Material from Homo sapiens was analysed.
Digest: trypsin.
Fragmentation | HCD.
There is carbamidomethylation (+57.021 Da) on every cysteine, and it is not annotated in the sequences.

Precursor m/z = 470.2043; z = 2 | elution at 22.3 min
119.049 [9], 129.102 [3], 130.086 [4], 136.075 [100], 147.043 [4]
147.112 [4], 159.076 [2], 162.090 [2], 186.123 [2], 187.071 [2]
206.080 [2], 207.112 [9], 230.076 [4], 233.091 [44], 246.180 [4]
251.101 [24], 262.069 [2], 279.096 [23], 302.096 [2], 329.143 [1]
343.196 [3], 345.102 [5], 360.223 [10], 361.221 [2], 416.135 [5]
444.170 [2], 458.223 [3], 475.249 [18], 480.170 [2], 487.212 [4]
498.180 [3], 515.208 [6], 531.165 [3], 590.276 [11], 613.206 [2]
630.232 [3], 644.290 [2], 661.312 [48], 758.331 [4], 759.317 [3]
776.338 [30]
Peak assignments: y1 (147.112), y2 (246.180), y3 (360.223), y4 (475.249), y5 (590.276), y6 (661.312), y7 (776.338), b2 (279.096), y1-H2O (129.102), y1-NH3 (130.086), y3-NH3 (343.196), y4-NH3 (458.223), y6-NH3 (644.290), y7-H2O (758.331), y7-NH3 (759.317), a2 (251.101), internal-DA-CO (159.076), internal-DA (187.071), internal-DN (230.076), internal-DAD (302.096), internal-DNV (329.143), internal-DDN (345.102), internal-DDNV (444.170), immonium Y (136.075)
First choice: YDADDNVK, 99%
PTMs: none
Calculated monoisotopic mass: 938.3981 Da
Precursor error: -4.4 ppm
Explained intensity: 75%
Cleavages seen: 7 of 7
Precursor neutral mass: 938.394 Da
Residues the ladder does not order: none